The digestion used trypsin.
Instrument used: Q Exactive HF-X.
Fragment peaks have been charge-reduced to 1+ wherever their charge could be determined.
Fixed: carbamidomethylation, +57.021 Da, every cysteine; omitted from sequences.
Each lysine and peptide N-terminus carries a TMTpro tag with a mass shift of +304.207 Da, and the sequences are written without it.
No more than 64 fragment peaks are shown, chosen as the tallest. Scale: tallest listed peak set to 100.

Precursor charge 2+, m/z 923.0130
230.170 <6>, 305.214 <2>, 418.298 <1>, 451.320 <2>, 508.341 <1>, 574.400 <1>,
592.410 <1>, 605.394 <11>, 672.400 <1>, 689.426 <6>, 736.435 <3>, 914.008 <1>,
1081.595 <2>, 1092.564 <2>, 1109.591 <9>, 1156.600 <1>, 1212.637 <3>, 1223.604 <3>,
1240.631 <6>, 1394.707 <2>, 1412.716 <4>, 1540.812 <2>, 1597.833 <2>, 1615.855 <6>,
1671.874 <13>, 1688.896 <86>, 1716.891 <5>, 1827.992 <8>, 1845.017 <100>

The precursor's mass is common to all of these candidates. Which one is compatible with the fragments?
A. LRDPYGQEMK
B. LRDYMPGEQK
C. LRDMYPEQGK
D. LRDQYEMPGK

D fits best.

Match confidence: very high
Peak annotations: intact tag 305.21; b1 418.30; y1 451.32; y2 508.34; b2 574.40; y3 605.39; b3-NH3 672.40; b3 689.43; y4 736.44; precursor-H2O^2 914.01; a6 1081.60; b6-NH3 1092.56; b6 1109.59; y7 1156.60; a7 1212.64; b7-NH3 1223.60; b7 1240.63; b9 1394.71; precursor 1845.02